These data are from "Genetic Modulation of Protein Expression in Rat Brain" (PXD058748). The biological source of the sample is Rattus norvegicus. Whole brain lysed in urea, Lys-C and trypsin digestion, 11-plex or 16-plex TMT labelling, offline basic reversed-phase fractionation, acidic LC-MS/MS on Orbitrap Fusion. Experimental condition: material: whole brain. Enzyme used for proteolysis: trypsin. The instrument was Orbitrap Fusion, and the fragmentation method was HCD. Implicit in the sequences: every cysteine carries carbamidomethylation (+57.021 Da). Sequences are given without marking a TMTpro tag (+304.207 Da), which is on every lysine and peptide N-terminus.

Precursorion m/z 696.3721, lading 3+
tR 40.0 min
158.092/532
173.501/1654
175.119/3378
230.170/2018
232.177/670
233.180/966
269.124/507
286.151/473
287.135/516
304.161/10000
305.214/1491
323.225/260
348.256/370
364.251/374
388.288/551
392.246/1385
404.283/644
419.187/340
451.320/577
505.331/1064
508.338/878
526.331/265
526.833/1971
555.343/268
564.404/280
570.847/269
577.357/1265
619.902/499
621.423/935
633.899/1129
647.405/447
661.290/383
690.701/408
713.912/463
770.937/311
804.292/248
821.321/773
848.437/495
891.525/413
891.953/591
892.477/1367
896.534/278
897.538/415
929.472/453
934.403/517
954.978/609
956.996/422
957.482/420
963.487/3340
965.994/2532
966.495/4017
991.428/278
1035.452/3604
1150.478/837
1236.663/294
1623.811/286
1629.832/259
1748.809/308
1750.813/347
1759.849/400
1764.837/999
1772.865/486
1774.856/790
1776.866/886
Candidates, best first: {"SIKDTICNQDER": 0.99}
Molecular formula: C74[13C]14H149N21[15N]4O30S
Theoretical neutral mass: 2086.0974 Da
Share of listed intensity explained: 53%
Backbone bonds with an ion: 11 of 11
Organism: Rattus norvegicus
Residues whose order the peaks leave open: none
Identified fragments:
175.119 → y1
304.161 → y2
419.187 → y3
661.290 → y5
821.321 → y6
934.403 → y7
1035.452 → y8
1150.478 → y9
848.437 → y11^2
392.246 → b1
505.331 → b2
526.833 → b4^2
577.357 → b5^2
633.899 → b6^2
713.912 → b7^2
770.937 → b8^2
892.477 → b10^2
956.996 → b11^2
158.092 → y1-NH3
286.151 → y2-H2O
287.135 → y2-NH3
804.292 → y6-NH3
364.251 → a1
690.701 → p-NH3^3
305.214 → tag ion